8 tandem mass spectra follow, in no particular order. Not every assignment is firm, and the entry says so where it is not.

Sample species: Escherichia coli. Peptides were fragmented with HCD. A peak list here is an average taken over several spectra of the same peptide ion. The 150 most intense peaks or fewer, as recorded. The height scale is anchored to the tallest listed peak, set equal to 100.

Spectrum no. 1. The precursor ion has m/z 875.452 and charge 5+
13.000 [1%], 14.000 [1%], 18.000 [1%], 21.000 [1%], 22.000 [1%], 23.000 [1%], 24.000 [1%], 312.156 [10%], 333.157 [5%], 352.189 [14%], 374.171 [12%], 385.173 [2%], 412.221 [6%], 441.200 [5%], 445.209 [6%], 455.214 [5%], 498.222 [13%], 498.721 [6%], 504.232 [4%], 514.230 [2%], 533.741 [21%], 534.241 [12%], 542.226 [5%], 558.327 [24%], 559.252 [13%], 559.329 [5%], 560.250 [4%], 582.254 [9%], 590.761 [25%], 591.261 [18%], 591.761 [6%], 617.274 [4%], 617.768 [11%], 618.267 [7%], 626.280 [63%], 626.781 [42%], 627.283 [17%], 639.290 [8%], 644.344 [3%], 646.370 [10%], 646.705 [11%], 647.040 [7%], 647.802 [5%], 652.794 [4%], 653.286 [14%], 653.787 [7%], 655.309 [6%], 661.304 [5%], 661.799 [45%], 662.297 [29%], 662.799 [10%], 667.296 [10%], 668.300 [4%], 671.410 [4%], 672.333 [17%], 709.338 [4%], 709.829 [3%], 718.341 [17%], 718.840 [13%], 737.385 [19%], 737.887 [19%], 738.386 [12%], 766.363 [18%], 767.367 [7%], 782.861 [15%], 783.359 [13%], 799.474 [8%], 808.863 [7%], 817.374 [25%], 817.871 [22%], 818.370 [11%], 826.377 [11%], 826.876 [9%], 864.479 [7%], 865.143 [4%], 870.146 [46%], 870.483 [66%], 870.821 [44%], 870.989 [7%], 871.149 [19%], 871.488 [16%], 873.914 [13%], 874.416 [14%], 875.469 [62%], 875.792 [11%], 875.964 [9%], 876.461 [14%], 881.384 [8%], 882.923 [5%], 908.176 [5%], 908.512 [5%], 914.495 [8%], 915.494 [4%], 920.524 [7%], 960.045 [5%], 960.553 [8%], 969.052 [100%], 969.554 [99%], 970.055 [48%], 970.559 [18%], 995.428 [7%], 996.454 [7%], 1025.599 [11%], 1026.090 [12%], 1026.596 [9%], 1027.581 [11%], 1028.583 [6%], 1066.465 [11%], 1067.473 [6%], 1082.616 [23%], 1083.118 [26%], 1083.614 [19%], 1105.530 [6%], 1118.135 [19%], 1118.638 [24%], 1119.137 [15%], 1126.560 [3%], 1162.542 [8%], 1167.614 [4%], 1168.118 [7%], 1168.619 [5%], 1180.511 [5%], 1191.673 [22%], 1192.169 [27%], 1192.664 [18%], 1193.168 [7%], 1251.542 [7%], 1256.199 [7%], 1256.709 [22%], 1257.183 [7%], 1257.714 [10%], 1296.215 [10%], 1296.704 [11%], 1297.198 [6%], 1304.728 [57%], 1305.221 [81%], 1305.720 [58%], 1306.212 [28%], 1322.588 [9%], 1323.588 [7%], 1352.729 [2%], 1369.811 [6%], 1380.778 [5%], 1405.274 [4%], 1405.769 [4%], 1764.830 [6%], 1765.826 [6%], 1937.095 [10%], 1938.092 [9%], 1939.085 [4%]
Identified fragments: int(PEF) = 374.171, b3-H2O+ = 385.173, int(PADK) = 412.221, b7++ = 441.200, int(PEFA) = 445.209, int(PVEE) = 455.214, b8++ = 498.222, b8++ iso1 = 498.721, b4+ = 504.232, b9++ = 533.741, b9++ iso1 = 534.241, y5+ = 558.327, y5+ iso1 = 559.329, b10-NH3++ = 582.254, b10++ = 590.761, b10++ iso1 = 591.261, b10++ iso2 = 591.761, b11-H2O++ = 617.274, b11-NH3++ = 617.768, b11-NH3++ iso1 = 618.267, b11++ = 626.280, b11++ iso1 = 626.781, b11++ iso2 = 627.283, y17+++ = 646.370, y17+++ iso1 = 646.705, y17+++ iso2 = 647.040, b12-H2O++ = 652.794, b12-NH3++ = 653.286, b12-NH3++ iso1 = 653.787, b12++ = 661.799, b12++ iso1 = 662.297, b12++ iso2 = 662.799, b5+ = 667.296, b5+ iso1 = 668.300, y6+ = 671.410, b13-H2O++ = 709.338, b13-NH3++ = 709.829, b13++ = 718.341, b13++ iso1 = 718.840, b6+ = 766.363, b6+ iso1 = 767.367, b14++ = 782.861, b14++ iso1 = 783.359, y7+ = 799.474, b15-H2O++ = 817.374, b15-H2O++ iso1 = 817.871, b15-H2O++ iso2 = 818.370, b15++ = 826.377, b15++ iso1 = 826.876, b7+ = 881.384, b16++ = 882.923, y24+++ = 908.176, y24+++ iso1 = 908.512, y8+ = 914.495, y8+ iso1 = 915.494, y16++ = 920.524, y17-H2O++ = 960.045, y17-H2O++ iso1 = 960.553, y17++ = 969.052, y17++ iso1 = 969.554, y17++ iso2 = 970.055, y17++ iso3 = 970.559, b8+ = 995.428, y18++ = 1025.599, y18++ iso1 = 1026.090, y18++ iso2 = 1026.596, y9+ = 1027.581, y9+ iso1 = 1028.583, b9+ = 1066.465, b9+ iso1 = 1067.473, b21++ = 1162.542, b10+ = 1180.511, b11+ = 1251.542, y11+ = 1256.709, y11+ iso1 = 1257.714, y23-H2O++ = 1296.215, y23-H2O++ iso1 = 1296.704, y23-H2O++ iso2 = 1297.198, b12+ = 1322.588, b12+ iso1 = 1323.588, y12+ = 1369.811, y25++ = 1405.274, y25++ iso1 = 1405.769, b16+ = 1764.830, b16+ iso1 = 1765.826, y17+ = 1937.095, y17+ iso1 = 1938.092, y17+ iso2 = 1939.085
Proposed peptide: HHQTYVN[Deamidated]NANAALESLPEFAN[Deamidated]LPVEELITKLDQLPADKK
ID confidence: probable, 95%
Bonds covered: 23 of 38; Residues the ladder does not order: H1-T4, P17-N21, V24-L27, T29-K30, P35-K39

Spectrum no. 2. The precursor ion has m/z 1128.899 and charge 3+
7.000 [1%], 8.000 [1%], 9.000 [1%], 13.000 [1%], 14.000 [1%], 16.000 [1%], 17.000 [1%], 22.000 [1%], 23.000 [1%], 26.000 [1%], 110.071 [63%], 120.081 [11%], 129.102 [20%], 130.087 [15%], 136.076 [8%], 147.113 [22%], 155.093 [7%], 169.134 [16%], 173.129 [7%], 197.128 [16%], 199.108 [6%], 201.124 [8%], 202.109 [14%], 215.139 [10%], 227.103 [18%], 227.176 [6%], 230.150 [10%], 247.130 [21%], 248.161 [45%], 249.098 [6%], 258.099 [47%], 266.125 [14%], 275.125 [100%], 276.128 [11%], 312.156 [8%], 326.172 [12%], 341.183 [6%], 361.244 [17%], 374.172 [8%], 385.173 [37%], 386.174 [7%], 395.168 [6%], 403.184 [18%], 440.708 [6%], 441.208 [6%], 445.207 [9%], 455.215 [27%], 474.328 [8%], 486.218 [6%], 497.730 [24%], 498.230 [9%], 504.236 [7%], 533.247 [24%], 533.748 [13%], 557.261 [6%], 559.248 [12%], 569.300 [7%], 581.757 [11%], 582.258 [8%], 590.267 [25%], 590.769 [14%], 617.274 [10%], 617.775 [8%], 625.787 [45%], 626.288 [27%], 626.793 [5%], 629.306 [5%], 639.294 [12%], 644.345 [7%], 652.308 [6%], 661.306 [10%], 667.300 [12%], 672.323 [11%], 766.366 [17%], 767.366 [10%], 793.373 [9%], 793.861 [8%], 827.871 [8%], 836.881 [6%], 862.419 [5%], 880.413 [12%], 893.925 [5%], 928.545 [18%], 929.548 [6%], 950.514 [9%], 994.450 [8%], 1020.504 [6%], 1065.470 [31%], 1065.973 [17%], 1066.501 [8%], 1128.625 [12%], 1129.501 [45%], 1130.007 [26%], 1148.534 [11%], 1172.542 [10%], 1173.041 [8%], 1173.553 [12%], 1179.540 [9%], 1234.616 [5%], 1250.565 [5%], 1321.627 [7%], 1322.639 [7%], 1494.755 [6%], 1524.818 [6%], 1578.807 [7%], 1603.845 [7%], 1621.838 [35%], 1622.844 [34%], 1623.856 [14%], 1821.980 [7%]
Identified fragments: imm. H = 110.071, imm. F = 120.081, y1-H2O+ = 129.102, y1-NH3+ = 130.087, imm. Y = 136.076, y1+ = 147.113, int(PV-CO) = 169.134, int(SL-CO) = 173.129, int(PV) = 197.128, int(SL) = 201.124, int(IT) = 215.139, int(LI) = 227.176, y2-H2O+ = 230.150, a2+ = 247.130, y2+ = 248.161, int(HQ) = 266.125, b2+ = 275.125, b2+ iso1 = 276.128, int(PVE) = 326.172, y3+ = 361.244, b3-H2O+ = 385.173, b3-H2O+ iso1 = 386.174, b3+ = 403.184, b7++ = 440.708, b7++ iso1 = 441.208, int(PVEE) = 455.215, y4+ = 474.328, b4-H2O+ = 486.218, b8++ = 497.730, b8++ iso1 = 498.230, b4+ = 504.236, b9++ = 533.247, b9++ iso1 = 533.748, b10-NH3++ = 581.757, b10-NH3++ iso1 = 582.258, b10++ = 590.267, b10++ iso1 = 590.769, b11-NH3++ = 617.274, b11-NH3++ iso1 = 617.775, b11++ = 625.787, b11++ iso1 = 626.288, b11++ iso2 = 626.793, a5+ = 639.294, b12-H2O++ = 652.308, b12++ = 661.306, b5+ = 667.300, b6+ = 766.366, b6+ iso1 = 767.366, b7+ = 880.413, y8+ = 928.545, y8+ iso1 = 929.548, b8+ = 994.450, b9+ = 1065.470, b21++ = 1172.542, b21++ iso1 = 1173.041, b21++ iso2 = 1173.553, b10+ = 1179.540, b11+ = 1250.565, b12+ = 1321.627, b12+ iso1 = 1322.639, y13+ = 1524.818, y14-H2O+ = 1603.845, y14+ = 1621.838, y14+ iso1 = 1622.844, y14+ iso2 = 1623.856, y16+ = 1821.980
Proposed peptide: HHQTYVNNANAALESLPEFANLPVEELITK plus a sodium ion in place of a proton (+21.982 Da), site not determined
ID confidence: secure, 99%

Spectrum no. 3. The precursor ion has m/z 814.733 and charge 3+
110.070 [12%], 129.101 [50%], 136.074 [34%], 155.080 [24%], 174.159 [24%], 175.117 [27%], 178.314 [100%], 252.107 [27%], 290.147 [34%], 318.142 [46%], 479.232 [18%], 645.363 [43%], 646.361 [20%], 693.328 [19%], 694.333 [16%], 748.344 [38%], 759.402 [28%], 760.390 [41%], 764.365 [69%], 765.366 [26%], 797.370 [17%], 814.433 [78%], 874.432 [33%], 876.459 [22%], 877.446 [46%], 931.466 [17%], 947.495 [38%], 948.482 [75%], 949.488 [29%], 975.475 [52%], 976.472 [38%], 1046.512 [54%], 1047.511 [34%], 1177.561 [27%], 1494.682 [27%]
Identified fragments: imm. H = 110.070, imm. Y = 136.074, int(PG) = 155.080, y1+ = 175.117, b2+ = 252.107, int(PGY) = 318.142, b4+ = 479.232, y5+ = 645.363, y5+ iso1 = 646.361, b6+ = 693.328, b6+ iso1 = 694.333, y6+ = 760.390, b7+ = 764.365, b7+ iso1 = 765.366, y7+ = 874.432, b8+ = 877.446, b9-NH3+ = 931.466, b9+ = 948.482, b9+ iso1 = 949.488, y8+ = 975.475, y8+ iso1 = 976.472, y9+ = 1046.512, y9+ iso1 = 1047.511, y10+ = 1177.561, y13+ = 1494.682
Proposed peptide: HNINVN[Deamidated]AIAPGYMATNN[Deamidated]TQQLR
ID confidence: favoured, 65%
Alternatives: HNINVN[Deamidated]AIAPGYMATN[Deamidated]NTQQLR (outside chance, 25%); HNIN[Deamidated]VNAIAPGYMATNN[Deamidated]TQQLR (outside chance, 5%)
Too few site-determining ions to place the modification firmly.

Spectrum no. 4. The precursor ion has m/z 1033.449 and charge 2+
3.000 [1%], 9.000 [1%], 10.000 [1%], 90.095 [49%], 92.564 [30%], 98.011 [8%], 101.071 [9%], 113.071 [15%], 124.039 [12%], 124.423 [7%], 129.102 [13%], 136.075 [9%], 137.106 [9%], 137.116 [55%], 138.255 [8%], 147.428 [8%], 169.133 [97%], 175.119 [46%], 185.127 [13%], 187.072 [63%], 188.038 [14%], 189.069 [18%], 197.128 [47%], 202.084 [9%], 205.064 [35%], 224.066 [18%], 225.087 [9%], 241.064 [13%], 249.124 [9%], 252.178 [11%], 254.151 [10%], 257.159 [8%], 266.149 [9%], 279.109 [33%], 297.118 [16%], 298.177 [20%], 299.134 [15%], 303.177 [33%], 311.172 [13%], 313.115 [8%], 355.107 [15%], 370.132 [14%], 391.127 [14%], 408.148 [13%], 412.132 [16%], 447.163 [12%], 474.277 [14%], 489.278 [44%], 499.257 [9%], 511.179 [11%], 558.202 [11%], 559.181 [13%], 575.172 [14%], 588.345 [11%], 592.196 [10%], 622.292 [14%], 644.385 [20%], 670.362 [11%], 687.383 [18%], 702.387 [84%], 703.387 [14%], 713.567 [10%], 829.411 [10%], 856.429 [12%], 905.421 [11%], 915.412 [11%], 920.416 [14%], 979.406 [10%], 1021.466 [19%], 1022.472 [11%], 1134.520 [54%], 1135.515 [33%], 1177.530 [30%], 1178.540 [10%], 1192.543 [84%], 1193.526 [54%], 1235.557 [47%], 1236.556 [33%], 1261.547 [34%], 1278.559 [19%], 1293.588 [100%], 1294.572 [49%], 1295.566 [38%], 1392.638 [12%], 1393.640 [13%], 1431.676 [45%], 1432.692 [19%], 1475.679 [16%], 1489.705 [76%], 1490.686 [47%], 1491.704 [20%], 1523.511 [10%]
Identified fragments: imm. Q = 101.071, y1+ = 175.119, b2+ = 189.069, y2+ = 303.177, b6-H2O+ = 558.202, b6-NH3+ = 559.181, y7+ = 920.416, y8+ = 1021.466, y8+ iso1 = 1022.472, y10+ = 1193.526, y11+ = 1294.572, y11+ iso1 = 1295.566, y12+ = 1393.640, y13+ = 1490.686, y13+ iso1 = 1491.704
Proposed peptide: GMGESNPVTGN[Deamidated]TC[Carbamidomethyl]DN[Deamidated]VKQR
ID confidence: favoured, 80%
Alternatives: GMGESN[Deamidated]PVTGNTC[Carbamidomethyl]DN[Deamidated]VKQR (outside chance, 15%)
Too few site-determining ions to place the modification firmly.

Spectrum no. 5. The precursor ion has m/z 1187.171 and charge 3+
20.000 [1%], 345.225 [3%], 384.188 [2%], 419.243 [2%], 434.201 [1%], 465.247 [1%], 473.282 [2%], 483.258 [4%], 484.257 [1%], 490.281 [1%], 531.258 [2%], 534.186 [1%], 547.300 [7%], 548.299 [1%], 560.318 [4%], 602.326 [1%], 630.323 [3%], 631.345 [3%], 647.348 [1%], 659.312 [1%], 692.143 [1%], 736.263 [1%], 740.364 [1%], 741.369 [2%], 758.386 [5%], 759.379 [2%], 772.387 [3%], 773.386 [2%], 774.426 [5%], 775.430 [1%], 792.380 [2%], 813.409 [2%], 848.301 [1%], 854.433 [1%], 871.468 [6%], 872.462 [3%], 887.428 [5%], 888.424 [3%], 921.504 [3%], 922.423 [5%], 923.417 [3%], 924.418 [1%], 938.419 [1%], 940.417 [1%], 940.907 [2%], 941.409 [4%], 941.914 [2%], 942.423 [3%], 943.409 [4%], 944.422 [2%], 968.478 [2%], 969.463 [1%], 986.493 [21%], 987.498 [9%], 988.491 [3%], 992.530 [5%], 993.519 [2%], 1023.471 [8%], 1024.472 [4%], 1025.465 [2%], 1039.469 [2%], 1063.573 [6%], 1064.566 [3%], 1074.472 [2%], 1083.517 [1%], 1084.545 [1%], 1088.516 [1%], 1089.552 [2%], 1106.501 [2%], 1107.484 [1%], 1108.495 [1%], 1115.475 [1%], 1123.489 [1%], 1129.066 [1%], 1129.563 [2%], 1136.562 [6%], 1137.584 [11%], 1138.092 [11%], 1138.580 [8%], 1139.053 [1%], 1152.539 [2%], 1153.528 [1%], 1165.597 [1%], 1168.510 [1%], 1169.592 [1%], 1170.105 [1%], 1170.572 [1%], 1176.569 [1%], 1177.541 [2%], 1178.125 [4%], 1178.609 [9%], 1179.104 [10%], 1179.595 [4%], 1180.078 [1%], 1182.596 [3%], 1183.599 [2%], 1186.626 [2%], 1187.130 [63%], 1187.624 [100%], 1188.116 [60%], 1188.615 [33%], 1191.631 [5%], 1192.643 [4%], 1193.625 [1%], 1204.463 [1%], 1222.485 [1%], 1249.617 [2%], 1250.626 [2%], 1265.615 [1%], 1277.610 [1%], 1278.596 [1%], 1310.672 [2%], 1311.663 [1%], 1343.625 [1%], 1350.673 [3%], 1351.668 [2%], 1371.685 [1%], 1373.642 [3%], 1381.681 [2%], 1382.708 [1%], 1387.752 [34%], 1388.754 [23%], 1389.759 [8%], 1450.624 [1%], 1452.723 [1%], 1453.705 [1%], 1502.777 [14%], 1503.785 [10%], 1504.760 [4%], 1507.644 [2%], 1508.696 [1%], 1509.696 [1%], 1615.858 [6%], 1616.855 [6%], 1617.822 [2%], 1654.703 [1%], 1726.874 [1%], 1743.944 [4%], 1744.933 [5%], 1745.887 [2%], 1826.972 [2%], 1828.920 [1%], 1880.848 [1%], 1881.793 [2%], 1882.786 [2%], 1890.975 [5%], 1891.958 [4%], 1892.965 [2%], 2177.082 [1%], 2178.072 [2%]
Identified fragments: y3+ = 345.225, y4+ = 473.282, y5+ = 560.318, y6+ = 631.345, b6+ = 736.263, y8+ = 922.423, y8+ iso1 = 923.417, y8+ iso2 = 924.418, y9+ = 1023.471, y9+ iso1 = 1024.472, y9+ iso2 = 1025.465, y10+ = 1136.562, b11-H2O+ = 1204.463, b11+ = 1222.485, y11+ = 1249.617, y11+ iso1 = 1250.626, y12+ = 1350.673, y12+ iso1 = 1351.668
Proposed peptide: GSM[Oxidation]EEWQAMGVM[Oxidation]NYEM[Oxidation]ESATLLTMC[Carbamidomethyl]ASQGLR
ID confidence: uncertain, 55%
Alternatives: GSMEEWQAM[Oxidation]GVM[Oxidation]NYEM[Oxidation]ESATLLTMC[Carbamidomethyl]ASQGLR (outside chance, 20%); GSM[Oxidation]EEWQAM[Oxidation]GVM[Oxidation]NYEMESATLLTMC[Carbamidomethyl]ASQGLR (outside chance, 5%)
Too few site-determining ions to place the modification firmly.

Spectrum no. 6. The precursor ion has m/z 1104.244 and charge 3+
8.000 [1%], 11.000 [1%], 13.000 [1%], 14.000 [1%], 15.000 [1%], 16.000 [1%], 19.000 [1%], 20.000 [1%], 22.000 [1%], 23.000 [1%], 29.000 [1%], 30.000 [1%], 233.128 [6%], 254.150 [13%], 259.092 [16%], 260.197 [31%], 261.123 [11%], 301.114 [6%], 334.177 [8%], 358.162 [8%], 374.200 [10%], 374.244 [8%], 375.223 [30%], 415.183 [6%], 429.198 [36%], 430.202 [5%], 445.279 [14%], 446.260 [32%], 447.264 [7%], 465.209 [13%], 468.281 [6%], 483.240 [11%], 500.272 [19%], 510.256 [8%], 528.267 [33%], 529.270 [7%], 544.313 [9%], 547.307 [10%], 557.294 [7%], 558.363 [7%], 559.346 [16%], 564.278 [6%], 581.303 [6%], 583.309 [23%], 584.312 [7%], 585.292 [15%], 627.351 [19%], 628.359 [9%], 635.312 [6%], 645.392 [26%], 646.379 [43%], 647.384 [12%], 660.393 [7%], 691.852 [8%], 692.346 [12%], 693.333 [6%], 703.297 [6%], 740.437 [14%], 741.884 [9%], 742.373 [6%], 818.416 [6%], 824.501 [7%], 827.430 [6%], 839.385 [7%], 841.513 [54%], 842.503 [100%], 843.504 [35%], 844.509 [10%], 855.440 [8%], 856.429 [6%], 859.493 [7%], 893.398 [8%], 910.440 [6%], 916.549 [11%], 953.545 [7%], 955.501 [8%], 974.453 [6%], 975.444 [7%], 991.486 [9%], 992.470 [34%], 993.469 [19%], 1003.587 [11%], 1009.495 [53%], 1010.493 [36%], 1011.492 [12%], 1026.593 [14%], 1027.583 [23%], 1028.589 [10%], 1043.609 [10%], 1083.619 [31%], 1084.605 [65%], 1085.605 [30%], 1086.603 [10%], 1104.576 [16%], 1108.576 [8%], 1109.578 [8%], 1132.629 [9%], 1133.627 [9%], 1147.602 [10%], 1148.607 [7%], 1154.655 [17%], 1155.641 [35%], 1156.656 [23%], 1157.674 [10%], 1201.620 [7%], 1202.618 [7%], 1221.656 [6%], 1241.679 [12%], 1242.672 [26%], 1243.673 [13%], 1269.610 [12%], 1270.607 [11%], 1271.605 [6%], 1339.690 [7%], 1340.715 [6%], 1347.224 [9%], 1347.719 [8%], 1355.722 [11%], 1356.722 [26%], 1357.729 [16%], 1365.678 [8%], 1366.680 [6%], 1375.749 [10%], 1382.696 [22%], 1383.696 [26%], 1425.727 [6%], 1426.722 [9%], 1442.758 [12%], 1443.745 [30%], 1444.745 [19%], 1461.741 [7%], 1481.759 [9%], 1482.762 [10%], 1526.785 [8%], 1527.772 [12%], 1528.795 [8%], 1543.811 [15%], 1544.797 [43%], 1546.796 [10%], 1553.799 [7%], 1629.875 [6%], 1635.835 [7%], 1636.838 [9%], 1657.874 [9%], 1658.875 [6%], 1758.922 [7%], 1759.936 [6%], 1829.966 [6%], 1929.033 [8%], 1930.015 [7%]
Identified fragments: int(PY-CO) = 233.128, int(VGP) = 254.150, int(EE) = 259.092, y2+ = 260.197, int(PY) = 261.123, int(EEV) = 358.162, y3+ = 375.223, int(EEVG) = 415.183, b4+ = 429.198, b4+ iso1 = 430.202, y4+ = 446.260, int(YIVA) = 447.264, int(PVSLA) = 468.281, a5+ = 500.272, b5-H2O+ = 510.256, b5+ = 528.267, b5+ iso1 = 529.270, int(PYIVA) = 544.313, a6+ = 557.294, y5+ = 559.346, int(PVSLAN[Deamidated]) = 583.309, int(PVSLAN[Deamidated]) iso1 = 584.312, b6+ = 585.292, y6+ = 646.379, y6+ iso1 = 647.384, y8-H2O+ = 824.501, y8+ = 842.503, y8+ iso1 = 843.504, y8+ iso2 = 844.509, b9-NH3+ = 893.398, b9+ = 910.440, y9-NH3+ = 953.545, b10-H2O+ = 991.486, b10-NH3+ = 992.470, b10-NH3+ iso1 = 993.469, b10+ = 1009.495, b10+ iso1 = 1010.493, b10+ iso2 = 1011.492, y10+ = 1027.583, y10+ iso1 = 1028.589, y11+ = 1084.605, y11+ iso1 = 1085.605, y11+ iso2 = 1086.603, y12+ = 1155.641, y12+ iso1 = 1156.656, y12+ iso2 = 1157.674, y13+ = 1242.672, y13+ iso1 = 1243.673, b12+ = 1269.610, b12+ iso1 = 1270.607, b12+ iso2 = 1271.605, y14-NH3+ = 1339.690, y14-NH3+ iso1 = 1340.715, y14+ = 1356.722, y14+ iso1 = 1357.729, b13-NH3+ = 1365.678, b13-NH3+ iso1 = 1366.680, b13+ = 1382.696, b13+ iso1 = 1383.696, y15-H2O+ = 1425.727, y15-NH3+ = 1426.722, y15+ = 1443.745, y15+ iso1 = 1444.745, b14+ = 1481.759, b14+ iso1 = 1482.762, y16-H2O+ = 1526.785, y16-NH3+ = 1527.772, y16-NH3+ iso1 = 1528.795, y16+ = 1544.797, b16-H2O+ = 1635.835, b16-NH3+ = 1636.838, y17+ = 1657.874, y17+ iso1 = 1658.875, y18+ = 1758.922, y18+ iso1 = 1759.936, y19+ = 1829.966, y20+ = 1929.033, y20+ iso1 = 1930.015
Proposed peptide: GIEEVGPNNVPYIVATITSNSAGGQPVSLAN[Deamidated]LK
ID confidence: secure, 99%
Bonds covered: 23 of 32; Residues the ladder does not order: G1-E4, P7-N9, P11-Y12, G24-Q25, P26-V27, L32-K33

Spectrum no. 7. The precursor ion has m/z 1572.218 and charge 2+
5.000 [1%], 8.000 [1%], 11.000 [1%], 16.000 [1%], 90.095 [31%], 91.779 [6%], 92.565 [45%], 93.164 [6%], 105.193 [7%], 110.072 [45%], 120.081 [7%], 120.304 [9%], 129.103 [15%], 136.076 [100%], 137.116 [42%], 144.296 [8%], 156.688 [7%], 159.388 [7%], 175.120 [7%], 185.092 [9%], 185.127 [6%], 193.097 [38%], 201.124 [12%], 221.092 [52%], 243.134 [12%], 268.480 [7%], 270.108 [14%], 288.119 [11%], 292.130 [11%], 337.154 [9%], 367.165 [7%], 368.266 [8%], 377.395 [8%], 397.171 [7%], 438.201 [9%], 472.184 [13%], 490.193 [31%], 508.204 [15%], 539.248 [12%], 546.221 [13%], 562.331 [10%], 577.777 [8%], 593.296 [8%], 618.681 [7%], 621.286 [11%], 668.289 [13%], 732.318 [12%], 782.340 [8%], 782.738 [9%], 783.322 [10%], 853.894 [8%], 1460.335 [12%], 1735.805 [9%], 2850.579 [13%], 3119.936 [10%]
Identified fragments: imm. H = 110.072, imm. F = 120.081, y1-H2O+ = 129.103, imm. Y = 136.076, a2+ = 193.097, b2+ = 221.092, int(IE) = 243.134, int(ATD-H2O) = 270.108, int(ATD) = 288.119, b3+ = 292.130, y3+ = 337.154, y4+ = 438.201, b5-H2O+ = 490.193, b5+ = 508.204, y5+ = 539.248, a6+ = 593.296, b6+ = 621.286, y6+ = 668.289, b7-H2O+ = 732.318, y7+ = 782.340, y15+ = 1735.805
Proposed peptide: GYATDIEMIGIEDGIVEFHRN[Deamidated]NETTSCK
ID confidence: uncertain, 50%
Alternatives: GYATDIEMIGIEDGIVEFHRNN[Deamidated]ETTSCK (uncertain, 40%)
Too few site-determining ions to place the modification firmly.

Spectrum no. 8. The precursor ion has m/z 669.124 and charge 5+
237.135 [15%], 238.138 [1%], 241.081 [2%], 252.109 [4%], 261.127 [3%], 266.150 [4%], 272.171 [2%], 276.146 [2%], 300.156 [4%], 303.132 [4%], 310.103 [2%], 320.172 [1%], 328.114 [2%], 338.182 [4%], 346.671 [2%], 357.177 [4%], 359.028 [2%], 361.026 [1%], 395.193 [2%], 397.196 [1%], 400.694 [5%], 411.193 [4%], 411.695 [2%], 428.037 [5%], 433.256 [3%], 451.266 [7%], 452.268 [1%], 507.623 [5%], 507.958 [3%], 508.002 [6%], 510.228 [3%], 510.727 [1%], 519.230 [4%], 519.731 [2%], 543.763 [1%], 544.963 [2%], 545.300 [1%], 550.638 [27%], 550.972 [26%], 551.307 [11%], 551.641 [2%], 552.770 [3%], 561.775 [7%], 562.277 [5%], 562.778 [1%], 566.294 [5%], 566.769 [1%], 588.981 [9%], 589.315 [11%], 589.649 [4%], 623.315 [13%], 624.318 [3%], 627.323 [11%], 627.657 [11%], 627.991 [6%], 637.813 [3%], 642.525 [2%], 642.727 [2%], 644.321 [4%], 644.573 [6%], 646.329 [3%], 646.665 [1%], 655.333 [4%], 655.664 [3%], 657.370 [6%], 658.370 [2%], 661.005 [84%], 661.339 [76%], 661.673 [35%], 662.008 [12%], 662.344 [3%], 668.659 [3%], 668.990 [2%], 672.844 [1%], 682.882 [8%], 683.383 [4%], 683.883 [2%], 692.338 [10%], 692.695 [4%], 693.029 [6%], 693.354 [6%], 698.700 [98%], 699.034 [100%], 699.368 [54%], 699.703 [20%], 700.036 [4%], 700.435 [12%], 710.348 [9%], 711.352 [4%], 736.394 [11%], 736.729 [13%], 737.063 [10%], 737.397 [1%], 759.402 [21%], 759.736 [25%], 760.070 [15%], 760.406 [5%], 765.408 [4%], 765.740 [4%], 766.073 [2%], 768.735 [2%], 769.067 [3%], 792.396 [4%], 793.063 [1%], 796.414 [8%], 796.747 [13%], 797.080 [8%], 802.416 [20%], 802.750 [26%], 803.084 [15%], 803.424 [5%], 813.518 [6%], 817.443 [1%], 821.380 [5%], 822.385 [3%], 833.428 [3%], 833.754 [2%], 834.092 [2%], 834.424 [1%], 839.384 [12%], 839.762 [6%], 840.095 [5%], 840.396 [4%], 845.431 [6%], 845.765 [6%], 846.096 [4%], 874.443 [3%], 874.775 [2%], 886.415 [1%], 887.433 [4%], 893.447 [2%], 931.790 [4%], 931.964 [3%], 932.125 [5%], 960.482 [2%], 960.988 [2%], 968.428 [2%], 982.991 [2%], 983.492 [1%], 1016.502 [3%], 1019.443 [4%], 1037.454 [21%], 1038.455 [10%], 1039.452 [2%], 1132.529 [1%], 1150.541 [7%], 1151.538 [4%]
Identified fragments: b2+ = 237.135, b2+ iso1 = 238.138, b3-H2O+ = 320.172, b3+ = 338.182, b7-H2O++ = 346.671, b8-H2O++ = 411.193, b8-H2O++ iso1 = 411.695, b4-H2O+ = 433.256, b4+ = 451.266, b4+ iso1 = 452.268, y13+++ = 507.623, y13+++ iso1 = 507.958, b10-H3PO4++ = 519.230, b10-H3PO4++ iso1 = 519.731, y14+++ = 550.638, y14+++ iso1 = 550.972, y14+++ iso2 = 551.307, y14+++ iso3 = 551.641, b5+ = 566.294, y15+++ = 588.981, y15+++ iso1 = 589.315, y15+++ iso2 = 589.649, b6+ = 623.315, b6+ iso1 = 624.318, y16+++ = 627.323, y16+++ iso1 = 627.657, y16+++ iso2 = 627.991, y6+ = 657.370, y6+ iso1 = 658.370, y17+++ = 661.005, y17+++ iso1 = 661.339, y17+++ iso2 = 661.673, y17+++ iso3 = 662.008, y12++ = 682.882, y12++ iso1 = 683.383, y12++ iso2 = 683.883, b7-H2O+ = 692.338, y18+++ = 698.700, y18+++ iso1 = 699.034, y18+++ iso2 = 699.368, y18+++ iso3 = 699.703, b7+ = 710.348, b7+ iso1 = 711.352, y19+++ = 736.394, y19+++ iso1 = 736.729, y19+++ iso2 = 737.063, y19+++ iso3 = 737.397, b8-H2O+ = 821.380, b8-H2O+ iso1 = 822.385, b8+ = 839.384, b8+ iso1 = 840.396, y16-NH3++ = 931.964, b9+ = 968.428, b10-H3PO4+ = 1037.454, b10-H3PO4+ iso1 = 1038.455, b10-H3PO4+ iso2 = 1039.452, b11-H3PO4+ = 1150.541, b11-H3PO4+ iso1 = 1151.538
Proposed peptide: HVTLN[Deamidated]GSEES[Phospho]IITDDERPFVAHRPSAVQR
ID confidence: probable, 85%
Alternatives: HVTLN[Deamidated]GSEESIIT[Phospho]DDERPFVAHRPSAVQR (outside chance, 15%)
Too few site-determining ions to place the modification firmly.
Bonds covered: 17 of 28; Residues the ladder does not order: H1-V2, P18-R23, P24-R29